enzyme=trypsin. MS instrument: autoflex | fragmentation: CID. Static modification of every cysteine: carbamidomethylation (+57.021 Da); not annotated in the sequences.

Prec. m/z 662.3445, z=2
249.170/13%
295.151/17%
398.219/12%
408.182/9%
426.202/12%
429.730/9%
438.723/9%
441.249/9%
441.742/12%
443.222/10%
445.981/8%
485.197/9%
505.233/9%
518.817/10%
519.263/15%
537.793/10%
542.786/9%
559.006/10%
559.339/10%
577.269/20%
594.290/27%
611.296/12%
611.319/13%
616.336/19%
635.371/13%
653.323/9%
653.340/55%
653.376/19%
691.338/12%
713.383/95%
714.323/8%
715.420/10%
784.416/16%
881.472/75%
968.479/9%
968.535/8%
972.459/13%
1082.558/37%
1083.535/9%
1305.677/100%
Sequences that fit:
* QINSPAPPPSSTK, 90%
PTMs: none; Theoretical neutral mass: 1322.6830 Da; Explained intensity: 48%; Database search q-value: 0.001; Cleavage: one end was not made by the enzyme
Explained peaks: b4-NH3 426.202, b4 443.222, b6-NH3 594.290, b6 611.319, y6 616.336, parent-H2O²⁺ 653.340, b7-NH3 691.338, y7 713.383, y8 784.416, y9 881.472, y11 1082.558